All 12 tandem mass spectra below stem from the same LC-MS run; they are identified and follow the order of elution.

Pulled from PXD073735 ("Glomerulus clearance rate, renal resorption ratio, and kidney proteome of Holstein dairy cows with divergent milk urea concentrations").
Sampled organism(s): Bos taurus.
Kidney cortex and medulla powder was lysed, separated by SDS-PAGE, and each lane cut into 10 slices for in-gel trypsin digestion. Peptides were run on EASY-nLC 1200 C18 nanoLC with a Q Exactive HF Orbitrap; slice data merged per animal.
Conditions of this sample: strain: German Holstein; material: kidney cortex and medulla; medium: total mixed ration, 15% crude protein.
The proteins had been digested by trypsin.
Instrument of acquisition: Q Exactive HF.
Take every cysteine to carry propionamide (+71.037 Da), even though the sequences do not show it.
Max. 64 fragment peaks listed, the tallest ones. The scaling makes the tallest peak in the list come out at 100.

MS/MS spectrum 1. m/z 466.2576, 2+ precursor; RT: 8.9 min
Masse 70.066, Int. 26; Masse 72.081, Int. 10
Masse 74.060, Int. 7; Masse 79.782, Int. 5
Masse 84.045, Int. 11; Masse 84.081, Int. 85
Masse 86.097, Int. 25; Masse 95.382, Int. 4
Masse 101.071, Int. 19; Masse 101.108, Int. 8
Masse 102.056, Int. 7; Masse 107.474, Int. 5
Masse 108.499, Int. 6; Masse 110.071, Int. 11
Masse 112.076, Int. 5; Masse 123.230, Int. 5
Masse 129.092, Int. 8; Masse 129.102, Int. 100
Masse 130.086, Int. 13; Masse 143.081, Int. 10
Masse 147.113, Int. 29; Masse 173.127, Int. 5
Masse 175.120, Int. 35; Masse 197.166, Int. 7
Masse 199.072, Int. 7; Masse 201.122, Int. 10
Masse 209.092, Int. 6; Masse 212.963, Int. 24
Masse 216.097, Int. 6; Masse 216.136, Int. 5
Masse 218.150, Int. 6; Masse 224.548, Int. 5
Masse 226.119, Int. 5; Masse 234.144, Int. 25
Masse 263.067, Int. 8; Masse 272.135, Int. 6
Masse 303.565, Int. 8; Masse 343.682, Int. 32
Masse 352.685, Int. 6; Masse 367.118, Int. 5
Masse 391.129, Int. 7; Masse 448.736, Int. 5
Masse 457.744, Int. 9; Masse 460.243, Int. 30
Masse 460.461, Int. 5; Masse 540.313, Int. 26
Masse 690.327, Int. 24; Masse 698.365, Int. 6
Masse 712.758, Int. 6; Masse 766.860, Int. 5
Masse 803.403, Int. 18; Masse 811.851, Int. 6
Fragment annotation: 147.11 -> y1, 234.14 -> y2, 460.24 -> y4, 690.33 -> y6, 803.40 -> y7, 698.37 -> b6, 129.10 -> y1-18, 130.09 -> y1-17, 216.14 -> y2-18, 101.11 -> a1, 457.74 -> precursor-17(2+), 70.07 -> P immonium, 74.06 -> T immonium, 84.05 -> E-18 immonium, 84.08 -> K-17 immonium, 86.10 -> L/I immonium, 102.06 -> E immonium
Putative peptide: KLTEPESK
Estimated confidence: firm, 99%
Molecular formula: C40H70N10O15; Theoretical neutral mass: 930.5022 Da; Explained intensity: 57%; Measured neutral mass: 930.501 Da

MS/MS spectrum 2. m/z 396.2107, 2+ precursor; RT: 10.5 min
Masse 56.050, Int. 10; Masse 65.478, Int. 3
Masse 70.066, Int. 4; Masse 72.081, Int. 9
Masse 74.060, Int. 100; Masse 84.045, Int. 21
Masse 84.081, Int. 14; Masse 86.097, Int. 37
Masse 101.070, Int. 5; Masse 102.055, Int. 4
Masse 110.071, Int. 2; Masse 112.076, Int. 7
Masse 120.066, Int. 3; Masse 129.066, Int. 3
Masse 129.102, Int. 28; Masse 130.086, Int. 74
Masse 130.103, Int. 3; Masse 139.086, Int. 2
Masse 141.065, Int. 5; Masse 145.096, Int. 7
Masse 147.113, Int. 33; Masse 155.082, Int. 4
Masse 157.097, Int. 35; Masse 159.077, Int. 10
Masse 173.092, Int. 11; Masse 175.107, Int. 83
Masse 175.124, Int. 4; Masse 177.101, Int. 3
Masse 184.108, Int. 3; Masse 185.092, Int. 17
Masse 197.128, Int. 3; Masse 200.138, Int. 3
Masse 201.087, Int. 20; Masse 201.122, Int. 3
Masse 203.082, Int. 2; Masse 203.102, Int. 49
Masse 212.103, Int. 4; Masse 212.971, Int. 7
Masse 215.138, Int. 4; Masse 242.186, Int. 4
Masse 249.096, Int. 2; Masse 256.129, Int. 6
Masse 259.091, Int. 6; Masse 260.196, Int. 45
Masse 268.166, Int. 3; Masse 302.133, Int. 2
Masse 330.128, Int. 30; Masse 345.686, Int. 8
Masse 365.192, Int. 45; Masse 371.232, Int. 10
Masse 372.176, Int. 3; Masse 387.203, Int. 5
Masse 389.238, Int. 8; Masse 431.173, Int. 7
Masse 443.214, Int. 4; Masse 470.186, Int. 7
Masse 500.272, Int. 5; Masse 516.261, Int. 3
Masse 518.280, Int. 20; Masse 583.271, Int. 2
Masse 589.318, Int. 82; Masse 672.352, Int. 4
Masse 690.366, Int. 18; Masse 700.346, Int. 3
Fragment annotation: 147.11 -> y1, 260.20 -> y2, 389.24 -> y3, 518.28 -> y4, 589.32 -> y5, 690.37 -> y6, 345.69 -> y6(2+), 203.10 -> b2, 129.10 -> y1-18, 130.09 -> y1-17, 242.19 -> y2-18, 371.23 -> y3-18, 500.27 -> y4-18, 672.35 -> y6-18, 185.09 -> b2-18, 256.13 -> b3-18, 74.06 -> a1, 175.11 -> a2, 387.20 -> precursor-18(2+), 145.10 -> int. TA-28, 155.08 -> int. TA-18, 173.09 -> int. TA, 201.09 -> int. AE, 259.09 -> int. EE, 302.13 -> int. TAE, 330.13 -> int. AEE, 372.18 -> int. EEI, 431.17 -> int. TAEE, 443.21 -> int. AEEI, 84.05 -> E-18 immonium, 84.08 -> K-17 immonium, 86.10 -> L/I immonium, 102.06 -> E immonium
Putative peptide: TTAEEIK
Estimated confidence: firm, 99%
Molecular formula: C33H58N8O14; Theoretical neutral mass: 790.4072 Da; Explained intensity: 79%; Measured neutral mass: 790.407 Da

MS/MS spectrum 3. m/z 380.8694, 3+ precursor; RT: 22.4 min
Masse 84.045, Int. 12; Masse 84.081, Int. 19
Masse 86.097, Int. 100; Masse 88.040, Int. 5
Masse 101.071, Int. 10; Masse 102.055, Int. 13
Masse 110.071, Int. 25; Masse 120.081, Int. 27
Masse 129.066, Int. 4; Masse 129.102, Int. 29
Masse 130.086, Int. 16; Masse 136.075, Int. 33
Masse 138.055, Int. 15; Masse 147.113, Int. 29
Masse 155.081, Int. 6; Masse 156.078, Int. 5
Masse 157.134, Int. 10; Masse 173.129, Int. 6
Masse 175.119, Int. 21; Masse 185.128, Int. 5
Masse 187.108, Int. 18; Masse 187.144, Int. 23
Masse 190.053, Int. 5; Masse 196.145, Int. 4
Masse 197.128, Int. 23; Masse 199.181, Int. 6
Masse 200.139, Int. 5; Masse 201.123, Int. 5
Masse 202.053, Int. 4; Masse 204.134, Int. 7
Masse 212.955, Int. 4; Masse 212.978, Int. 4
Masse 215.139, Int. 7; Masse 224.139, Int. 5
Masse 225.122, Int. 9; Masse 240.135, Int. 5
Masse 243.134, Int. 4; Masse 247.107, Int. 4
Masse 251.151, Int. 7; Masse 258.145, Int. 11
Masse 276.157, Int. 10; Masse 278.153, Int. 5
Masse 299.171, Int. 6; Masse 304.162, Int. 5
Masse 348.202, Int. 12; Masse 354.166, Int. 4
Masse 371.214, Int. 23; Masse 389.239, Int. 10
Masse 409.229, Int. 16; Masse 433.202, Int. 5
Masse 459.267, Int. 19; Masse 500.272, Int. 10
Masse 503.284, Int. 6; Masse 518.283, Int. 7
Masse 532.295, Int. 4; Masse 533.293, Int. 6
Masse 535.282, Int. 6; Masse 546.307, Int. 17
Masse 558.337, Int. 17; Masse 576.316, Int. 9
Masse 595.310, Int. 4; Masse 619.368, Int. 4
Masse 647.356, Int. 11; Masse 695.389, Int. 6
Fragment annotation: 175.12 -> y1, 459.27 -> y4, 558.34 -> y5, 695.39 -> y6, 348.20 -> y6(2+), 535.28 -> y9(2+), 503.28 -> y9-64(2+), 155.08 -> b2-64, 86.10 -> L/I immonium, 110.07 -> H immonium
Putative peptide: AM[Oxidation]NLHVGNLR
Estimated confidence: firm, 99%
Molecular formula: C47H81N17O14S; Theoretical neutral mass: 1139.5870 Da; Explained intensity: 28%; Measured neutral mass: 1139.586 Da

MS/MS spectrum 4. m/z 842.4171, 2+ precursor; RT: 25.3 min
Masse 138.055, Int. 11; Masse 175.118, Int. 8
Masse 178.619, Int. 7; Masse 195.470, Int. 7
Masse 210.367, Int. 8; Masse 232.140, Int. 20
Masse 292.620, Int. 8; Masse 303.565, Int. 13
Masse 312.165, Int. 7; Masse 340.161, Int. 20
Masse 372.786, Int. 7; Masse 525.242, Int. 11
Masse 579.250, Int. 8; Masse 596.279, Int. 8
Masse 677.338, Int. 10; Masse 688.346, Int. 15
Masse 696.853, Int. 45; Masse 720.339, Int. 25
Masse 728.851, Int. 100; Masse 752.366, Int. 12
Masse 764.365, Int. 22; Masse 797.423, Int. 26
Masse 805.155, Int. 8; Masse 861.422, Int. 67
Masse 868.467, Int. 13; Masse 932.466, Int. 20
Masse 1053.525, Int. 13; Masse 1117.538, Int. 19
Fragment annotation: 175.12 -> y1, 232.14 -> y2, 677.34 -> y7, 764.37 -> y8, 861.42 -> y9, 932.47 -> y10, 1117.54 -> y12, 728.85 -> y16(2+), 752.37 -> b9, 797.42 -> y9-64, 696.85 -> y16-64(2+), 720.34 -> y16-17(2+), 340.16 -> int. PGGQ, 525.24 -> int. PGGQGQ
Putative peptide: VGAPGGQGQAPSGM[Oxidation]GALGR
Estimated confidence: good, 90%
Molecular formula: C68H114N24O24S; Theoretical neutral mass: 1682.8159 Da; Explained intensity: 75%; Measured neutral mass: 1682.820 Da

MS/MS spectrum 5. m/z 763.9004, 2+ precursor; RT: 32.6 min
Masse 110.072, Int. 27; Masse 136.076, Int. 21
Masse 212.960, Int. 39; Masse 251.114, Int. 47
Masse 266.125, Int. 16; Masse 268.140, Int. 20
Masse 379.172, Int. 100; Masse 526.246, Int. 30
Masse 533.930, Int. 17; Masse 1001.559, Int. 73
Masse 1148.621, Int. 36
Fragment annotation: 1001.56 -> y9, 1148.62 -> y10, 251.11 -> b2, 379.17 -> b3, 526.25 -> b4, 266.13 -> int. HQ, 110.07 -> H immonium
Putative peptide: [Acetyl]-AHQFPALTSEQKK
Estimated confidence: good, 90%
Molecular formula: C68H107N19O21; Theoretical neutral mass: 1525.7889 Da; Explained intensity: 77%; Measured neutral mass: 1525.786 Da

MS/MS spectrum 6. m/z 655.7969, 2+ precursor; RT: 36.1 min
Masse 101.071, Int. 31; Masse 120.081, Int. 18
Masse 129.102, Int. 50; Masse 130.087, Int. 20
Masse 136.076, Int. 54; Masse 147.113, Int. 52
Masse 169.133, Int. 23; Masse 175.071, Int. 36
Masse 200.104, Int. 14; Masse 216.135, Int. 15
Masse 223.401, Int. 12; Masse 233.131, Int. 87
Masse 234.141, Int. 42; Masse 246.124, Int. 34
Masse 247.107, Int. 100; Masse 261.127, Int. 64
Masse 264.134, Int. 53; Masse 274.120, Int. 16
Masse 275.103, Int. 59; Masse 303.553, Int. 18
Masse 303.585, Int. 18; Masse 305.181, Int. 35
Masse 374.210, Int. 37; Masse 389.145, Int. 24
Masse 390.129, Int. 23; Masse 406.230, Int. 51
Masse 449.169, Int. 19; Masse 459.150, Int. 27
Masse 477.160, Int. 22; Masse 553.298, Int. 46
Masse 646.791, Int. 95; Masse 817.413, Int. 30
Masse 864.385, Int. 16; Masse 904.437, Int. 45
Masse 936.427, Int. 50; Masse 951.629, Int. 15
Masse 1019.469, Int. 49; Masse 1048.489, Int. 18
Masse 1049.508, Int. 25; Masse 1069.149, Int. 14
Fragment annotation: 147.11 -> y1, 234.14 -> y2, 305.18 -> y3, 406.23 -> y4, 553.30 -> y5, 817.41 -> y7, 904.44 -> y8, 1019.47 -> y9, 129.10 -> y1-18, 130.09 -> y1-17, 216.14 -> y2-18, 274.12 -> b2-18, 275.10 -> b2-17, 389.15 -> b3-18, 390.13 -> b3-17, 477.16 -> b4-17, 101.07 -> a1, 264.13 -> a2, 646.79 -> precursor-18(2+), 120.08 -> F immonium, 136.08 -> Y immonium
Putative peptide: QYDSYTFTASK
Estimated confidence: firm, 99%
Molecular formula: C59H83N13O21; Theoretical neutral mass: 1309.5826 Da; Explained intensity: 57%; Measured neutral mass: 1309.579 Da

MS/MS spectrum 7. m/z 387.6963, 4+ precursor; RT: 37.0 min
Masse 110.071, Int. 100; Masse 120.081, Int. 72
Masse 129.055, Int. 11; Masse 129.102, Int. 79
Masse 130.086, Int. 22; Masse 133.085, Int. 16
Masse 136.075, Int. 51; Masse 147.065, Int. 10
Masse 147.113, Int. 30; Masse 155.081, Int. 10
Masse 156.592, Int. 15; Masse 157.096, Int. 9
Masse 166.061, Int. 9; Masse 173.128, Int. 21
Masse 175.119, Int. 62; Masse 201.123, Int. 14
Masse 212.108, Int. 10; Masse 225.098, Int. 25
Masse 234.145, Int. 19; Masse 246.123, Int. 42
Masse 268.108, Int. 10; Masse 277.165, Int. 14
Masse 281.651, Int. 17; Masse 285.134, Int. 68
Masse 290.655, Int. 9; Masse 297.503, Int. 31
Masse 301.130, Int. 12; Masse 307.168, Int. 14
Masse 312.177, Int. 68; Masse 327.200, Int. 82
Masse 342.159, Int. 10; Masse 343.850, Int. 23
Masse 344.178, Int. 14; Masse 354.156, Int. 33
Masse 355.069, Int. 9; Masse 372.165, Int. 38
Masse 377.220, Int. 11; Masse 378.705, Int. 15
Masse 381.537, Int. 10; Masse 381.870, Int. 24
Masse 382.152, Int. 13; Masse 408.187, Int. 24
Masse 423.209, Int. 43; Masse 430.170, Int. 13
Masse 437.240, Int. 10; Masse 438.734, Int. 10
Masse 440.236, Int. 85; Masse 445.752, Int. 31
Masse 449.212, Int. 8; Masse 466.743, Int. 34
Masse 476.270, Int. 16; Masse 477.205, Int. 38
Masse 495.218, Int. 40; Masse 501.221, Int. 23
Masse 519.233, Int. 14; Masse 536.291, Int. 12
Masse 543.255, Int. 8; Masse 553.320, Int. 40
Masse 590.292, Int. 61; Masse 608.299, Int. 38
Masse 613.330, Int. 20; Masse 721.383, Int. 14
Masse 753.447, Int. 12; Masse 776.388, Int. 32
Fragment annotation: 147.11 -> y1, 234.15 -> y2, 476.27 -> y4, 613.33 -> y5, 307.17 -> y5(2+), 776.39 -> y6, 466.74 -> y8(2+), 343.85 -> y9(3+), 285.13 -> b2, 372.17 -> b3, 519.23 -> b4, 129.10 -> y1-18, 130.09 -> y1-17, 354.16 -> b3-18, 501.22 -> b4-18, 430.17 -> int. YHE, 543.26 -> int. YHEL, 110.07 -> H immonium, 120.08 -> F immonium, 136.08 -> Y immonium
Putative peptide: FHSFPGVYHELSK
Estimated confidence: firm, 99%
Molecular formula: C74H102N18O19; Theoretical neutral mass: 1546.7569 Da; Explained intensity: 40%; Measured neutral mass: 1546.756 Da

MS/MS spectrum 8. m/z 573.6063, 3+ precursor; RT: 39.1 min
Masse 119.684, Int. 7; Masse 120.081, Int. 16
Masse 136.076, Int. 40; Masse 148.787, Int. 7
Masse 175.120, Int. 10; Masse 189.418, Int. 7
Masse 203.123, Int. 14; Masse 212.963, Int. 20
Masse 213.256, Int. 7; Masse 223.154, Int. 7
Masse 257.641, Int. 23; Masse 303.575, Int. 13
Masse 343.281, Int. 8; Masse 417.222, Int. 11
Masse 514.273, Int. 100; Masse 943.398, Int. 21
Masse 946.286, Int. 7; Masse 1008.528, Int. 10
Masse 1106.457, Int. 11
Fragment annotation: 175.12 -> y1, 417.22 -> y3, 514.27 -> y4, 257.64 -> y4(2+), 943.40 -> b8, 1106.46 -> b9, 120.08 -> F immonium, 136.08 -> Y immonium
Putative peptide: WHQTADFGYVPNQR
Estimated confidence: good, 90%
Molecular formula: C78H107N23O22; Theoretical neutral mass: 1717.7961 Da; Explained intensity: 69%; Measured neutral mass: 1717.797 Da

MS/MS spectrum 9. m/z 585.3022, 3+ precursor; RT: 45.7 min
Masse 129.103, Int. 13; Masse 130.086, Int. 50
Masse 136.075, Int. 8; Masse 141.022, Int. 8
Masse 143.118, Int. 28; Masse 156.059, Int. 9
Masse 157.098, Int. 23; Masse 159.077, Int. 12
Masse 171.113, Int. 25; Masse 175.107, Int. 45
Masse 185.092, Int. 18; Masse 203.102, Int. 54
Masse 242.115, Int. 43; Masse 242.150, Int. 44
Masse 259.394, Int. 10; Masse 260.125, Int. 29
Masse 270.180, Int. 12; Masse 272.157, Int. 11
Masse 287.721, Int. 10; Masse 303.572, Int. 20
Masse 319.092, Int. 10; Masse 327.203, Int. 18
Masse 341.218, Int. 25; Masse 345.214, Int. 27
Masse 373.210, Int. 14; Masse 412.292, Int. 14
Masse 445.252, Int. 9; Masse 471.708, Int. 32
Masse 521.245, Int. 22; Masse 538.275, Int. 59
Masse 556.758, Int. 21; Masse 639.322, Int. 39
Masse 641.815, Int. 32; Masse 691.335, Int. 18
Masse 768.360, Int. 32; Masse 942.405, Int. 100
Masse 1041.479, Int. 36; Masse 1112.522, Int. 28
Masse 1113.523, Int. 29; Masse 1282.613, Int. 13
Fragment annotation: 538.28 -> y4, 639.32 -> y5, 768.36 -> y6, 942.41 -> y7, 471.71 -> y7(2+), 1041.48 -> y8, 521.25 -> y8(2+), 1112.52 -> y9, 556.76 -> y9(2+), 1282.61 -> y11, 641.82 -> y11(2+), 691.34 -> y12(2+), 203.10 -> b2, 260.13 -> b3, 373.21 -> b4, 185.09 -> b2-18, 242.12 -> b3-18, 175.11 -> a2, 345.21 -> a4, 129.10 -> int. VG-28, 143.12 -> int. GL-28, 157.10 -> int. VG, 159.08 -> int. TG, 171.11 -> int. GL, 242.15 -> int. GLA, 270.18 -> int. GLV, 327.20 -> int. GLVG, 341.22 -> int. VGLA, 1113.52 -> y9 M+1
Putative peptide: TTGLVGLAVCETPHER
Estimated confidence: firm, 99%
Molecular formula: C74H124N22O25S; Theoretical neutral mass: 1752.8829 Da; Explained intensity: 85%; Measured neutral mass: 1752.885 Da

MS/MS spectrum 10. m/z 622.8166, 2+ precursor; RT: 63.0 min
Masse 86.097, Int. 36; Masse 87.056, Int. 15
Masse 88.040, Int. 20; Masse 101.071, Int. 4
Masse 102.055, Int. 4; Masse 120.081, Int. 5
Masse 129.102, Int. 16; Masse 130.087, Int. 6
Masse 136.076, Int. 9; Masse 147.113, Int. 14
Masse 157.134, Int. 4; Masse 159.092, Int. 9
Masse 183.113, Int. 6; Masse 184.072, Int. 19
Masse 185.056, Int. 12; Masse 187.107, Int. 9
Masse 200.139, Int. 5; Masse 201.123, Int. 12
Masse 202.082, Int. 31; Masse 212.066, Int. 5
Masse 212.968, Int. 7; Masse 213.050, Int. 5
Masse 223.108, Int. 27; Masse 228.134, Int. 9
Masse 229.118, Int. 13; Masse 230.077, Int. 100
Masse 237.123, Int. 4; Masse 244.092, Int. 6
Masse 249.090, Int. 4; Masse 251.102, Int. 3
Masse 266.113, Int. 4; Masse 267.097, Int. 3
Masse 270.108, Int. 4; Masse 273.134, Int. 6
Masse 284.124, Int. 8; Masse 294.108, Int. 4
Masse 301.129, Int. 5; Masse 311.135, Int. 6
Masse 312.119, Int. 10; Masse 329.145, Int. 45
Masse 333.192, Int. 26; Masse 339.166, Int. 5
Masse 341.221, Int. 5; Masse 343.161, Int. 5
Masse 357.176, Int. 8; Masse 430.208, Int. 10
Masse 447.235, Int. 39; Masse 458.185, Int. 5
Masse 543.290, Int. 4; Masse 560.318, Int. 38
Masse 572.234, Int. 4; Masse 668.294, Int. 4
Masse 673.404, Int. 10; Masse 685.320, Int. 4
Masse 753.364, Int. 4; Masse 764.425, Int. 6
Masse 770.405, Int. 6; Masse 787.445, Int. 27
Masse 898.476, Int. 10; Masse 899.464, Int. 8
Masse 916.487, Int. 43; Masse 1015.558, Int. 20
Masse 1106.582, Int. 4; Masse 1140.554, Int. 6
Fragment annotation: 147.11 -> y1, 333.19 -> y2, 447.24 -> y3, 560.32 -> y4, 673.40 -> y5, 787.45 -> y6, 916.49 -> y7, 1015.56 -> y8, 230.08 -> b2, 329.15 -> b3, 458.19 -> b4, 572.23 -> b5, 685.32 -> b6, 129.10 -> y1-18, 130.09 -> y1-17, 430.21 -> y3-17, 543.29 -> y4-17, 898.48 -> y7-18, 899.46 -> y7-17, 212.07 -> b2-18, 213.05 -> b2-17, 311.14 -> b3-18, 312.12 -> b3-17, 668.29 -> b6-17, 87.06 -> a1, 202.08 -> a2, 200.14 -> int. NI-28, 201.12 -> int. VE-28, 228.13 -> int. NI, 229.12 -> int. VE, 244.09 -> int. EN, 273.13 -> int. NW-28, 301.13 -> int. NW, 339.17 -> int. ENI-18, 341.22 -> int. NIL, 343.16 -> int. VEN, 357.18 -> int. ENI, 86.10 -> L/I immonium, 88.04 -> D immonium, 102.06 -> E immonium, 159.09 -> W immonium
Putative peptide: NDVENILNWK
Estimated confidence: firm, 99%
Molecular formula: C55H85N15O18; Theoretical neutral mass: 1243.6197 Da; Explained intensity: 80%; Measured neutral mass: 1243.619 Da

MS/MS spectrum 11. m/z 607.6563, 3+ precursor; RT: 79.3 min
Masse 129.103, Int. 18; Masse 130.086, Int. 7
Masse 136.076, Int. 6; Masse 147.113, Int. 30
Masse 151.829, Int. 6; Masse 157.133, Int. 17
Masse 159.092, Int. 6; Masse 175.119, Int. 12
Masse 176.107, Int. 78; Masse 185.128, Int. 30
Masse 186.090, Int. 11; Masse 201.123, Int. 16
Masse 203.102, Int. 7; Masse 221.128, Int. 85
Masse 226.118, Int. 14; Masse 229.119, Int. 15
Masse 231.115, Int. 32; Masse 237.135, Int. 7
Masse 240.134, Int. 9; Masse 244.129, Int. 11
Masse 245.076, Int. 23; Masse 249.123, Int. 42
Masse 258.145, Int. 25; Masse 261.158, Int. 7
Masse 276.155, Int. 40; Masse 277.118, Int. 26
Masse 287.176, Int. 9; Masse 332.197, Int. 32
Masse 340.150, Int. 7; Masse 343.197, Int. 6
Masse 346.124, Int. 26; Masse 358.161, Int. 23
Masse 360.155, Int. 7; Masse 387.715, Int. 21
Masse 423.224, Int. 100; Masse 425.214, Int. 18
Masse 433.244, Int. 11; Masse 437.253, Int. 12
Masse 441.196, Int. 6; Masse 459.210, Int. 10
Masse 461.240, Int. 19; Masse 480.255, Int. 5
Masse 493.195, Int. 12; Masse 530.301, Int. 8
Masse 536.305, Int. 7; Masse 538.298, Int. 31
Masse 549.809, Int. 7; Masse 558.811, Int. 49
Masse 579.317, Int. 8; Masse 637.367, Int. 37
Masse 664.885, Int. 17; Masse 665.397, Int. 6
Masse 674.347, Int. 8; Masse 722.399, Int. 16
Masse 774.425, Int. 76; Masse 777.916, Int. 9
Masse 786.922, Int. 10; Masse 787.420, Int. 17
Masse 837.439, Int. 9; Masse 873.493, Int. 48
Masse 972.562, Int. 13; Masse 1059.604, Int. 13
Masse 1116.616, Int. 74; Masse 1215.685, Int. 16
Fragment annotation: 175.12 -> y1, 425.21 -> y3, 538.30 -> y4, 637.37 -> y5, 774.43 -> y6, 387.72 -> y6(2+), 873.49 -> y7, 437.25 -> y7(2+), 972.56 -> y8, 530.30 -> y9(2+), 1116.62 -> y10, 558.81 -> y10(2+), 1215.69 -> y11, 664.89 -> y12(2+), 722.40 -> y13(2+), 786.92 -> y14(2+), 837.44 -> y15(2+), 249.12 -> b2, 493.20 -> b4, 549.81 -> y10-18(2+), 777.92 -> y14-18(2+), 231.12 -> b2-18, 360.16 -> b3-18, 221.13 -> a2, 201.12 -> int. LS, 226.12 -> int. VGS-18, 229.12 -> int. DL, 237.14 -> int. VH, 244.13 -> int. VGS, 245.08 -> int. ED, 340.15 -> int. EDL-18, 343.20 -> int. VGSV, 346.12 -> int. TED, 358.16 -> int. EDL, 459.21 -> int. TEDL, 136.08 -> Y immonium, 787.42 -> y14(2+) M+1
Putative peptide: FTEDLVGSVVHVLSYR
Estimated confidence: firm, 99%
Molecular formula: C83H129N21O25; Theoretical neutral mass: 1819.9468 Da; Explained intensity: 61%; Measured neutral mass: 1819.947 Da

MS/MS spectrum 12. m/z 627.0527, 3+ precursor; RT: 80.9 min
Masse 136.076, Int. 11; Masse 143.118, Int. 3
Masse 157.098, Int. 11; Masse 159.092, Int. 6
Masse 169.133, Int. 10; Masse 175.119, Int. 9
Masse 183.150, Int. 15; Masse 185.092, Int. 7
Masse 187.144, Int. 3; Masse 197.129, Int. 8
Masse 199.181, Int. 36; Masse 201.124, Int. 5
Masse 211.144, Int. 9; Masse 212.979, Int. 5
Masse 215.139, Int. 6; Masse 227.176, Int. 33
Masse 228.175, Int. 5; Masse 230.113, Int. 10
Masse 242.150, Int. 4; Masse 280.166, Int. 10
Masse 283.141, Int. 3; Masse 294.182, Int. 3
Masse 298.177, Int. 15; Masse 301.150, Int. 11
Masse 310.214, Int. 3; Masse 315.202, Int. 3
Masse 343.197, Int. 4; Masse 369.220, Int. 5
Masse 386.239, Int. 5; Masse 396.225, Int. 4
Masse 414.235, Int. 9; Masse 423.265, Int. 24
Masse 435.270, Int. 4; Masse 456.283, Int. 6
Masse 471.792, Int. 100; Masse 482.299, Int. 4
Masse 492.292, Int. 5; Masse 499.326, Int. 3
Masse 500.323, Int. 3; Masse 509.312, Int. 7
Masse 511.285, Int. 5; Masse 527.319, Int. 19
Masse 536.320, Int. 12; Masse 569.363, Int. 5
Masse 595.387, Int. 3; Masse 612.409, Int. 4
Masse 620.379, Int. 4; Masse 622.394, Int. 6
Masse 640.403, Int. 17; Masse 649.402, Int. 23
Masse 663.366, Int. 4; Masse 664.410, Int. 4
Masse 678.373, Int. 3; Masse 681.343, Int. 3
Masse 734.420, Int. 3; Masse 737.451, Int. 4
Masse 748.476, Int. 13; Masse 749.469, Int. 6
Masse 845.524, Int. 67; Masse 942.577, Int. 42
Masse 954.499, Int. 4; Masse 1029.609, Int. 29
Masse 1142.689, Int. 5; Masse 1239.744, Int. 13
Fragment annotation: 175.12 -> y1, 435.27 -> y3, 536.32 -> y4, 649.40 -> y5, 748.48 -> y6, 845.52 -> y7, 423.27 -> y7(2+), 942.58 -> y8, 471.79 -> y8(2+), 1029.61 -> y9, 1142.69 -> y10, 1239.74 -> y11, 620.38 -> y11(2+), 227.18 -> b2, 569.36 -> b6, 640.40 -> b7, 737.45 -> b8, 622.39 -> b7-18, 199.18 -> a2, 612.41 -> a7, 157.10 -> int. SP-28, 169.13 -> int. PV-28, 183.15 -> int. PI-28, 185.09 -> int. SP, 187.14 -> int. IT-28, 197.13 -> int. PV, 201.12 -> int. IS, 211.14 -> int. PI, 215.14 -> int. IT, 230.11 -> int. TGA, 280.17 -> int. PIS-18, 294.18 -> int. PPV, 298.18 -> int. PIS, 301.15 -> int. TGAA, 310.21 -> int. PVL, 343.20 -> int. ITGA
Putative peptide: LLITGAAPISPPVLTFLR
Estimated confidence: firm, 99%
Molecular formula: C90H151N21O22; Theoretical neutral mass: 1878.1343 Da; Explained intensity: 80%; Measured neutral mass: 1878.136 Da